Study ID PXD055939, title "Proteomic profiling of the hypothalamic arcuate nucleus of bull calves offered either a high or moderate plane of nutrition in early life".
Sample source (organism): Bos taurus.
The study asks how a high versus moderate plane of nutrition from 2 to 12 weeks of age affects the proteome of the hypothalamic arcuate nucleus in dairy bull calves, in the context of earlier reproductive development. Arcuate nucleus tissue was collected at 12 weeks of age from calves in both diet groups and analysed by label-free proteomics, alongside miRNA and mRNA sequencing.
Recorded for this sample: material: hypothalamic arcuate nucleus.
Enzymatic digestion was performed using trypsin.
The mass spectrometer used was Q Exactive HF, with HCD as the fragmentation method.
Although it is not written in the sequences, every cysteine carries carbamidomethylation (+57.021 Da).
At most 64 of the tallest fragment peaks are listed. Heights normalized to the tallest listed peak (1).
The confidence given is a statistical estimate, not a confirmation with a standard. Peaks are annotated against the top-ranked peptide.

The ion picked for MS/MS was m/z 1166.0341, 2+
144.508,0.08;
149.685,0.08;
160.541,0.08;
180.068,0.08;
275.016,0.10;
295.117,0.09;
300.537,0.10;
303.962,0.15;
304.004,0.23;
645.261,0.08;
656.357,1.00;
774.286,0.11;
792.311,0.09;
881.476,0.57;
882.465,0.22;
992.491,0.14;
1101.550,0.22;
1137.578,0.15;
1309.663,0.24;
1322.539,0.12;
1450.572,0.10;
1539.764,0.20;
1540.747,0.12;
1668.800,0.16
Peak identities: 645.261: b6-H2O, 656.357: y6, 774.286: b7-H2O, 792.311: b7, 881.476: y8, 992.491: y18^2, 1137.578: y10, 1309.663: y12, 1322.539: b12, 1450.572: b13, 1539.764: y14, 1668.800: y15
Sequences that fit:
- MESSDIETETAQQPQPPSVEK (90%)
PTMs: none
Elemental formula: C96H155N25O40S
Theoretical neutral mass: 2330.0584 Da
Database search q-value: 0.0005
Observed mass: 2330.054 Da
Residues whose order the peaks leave open: M1-S3, S4-I6, T8-E9, T10-A11, P14-Q15, P16-K21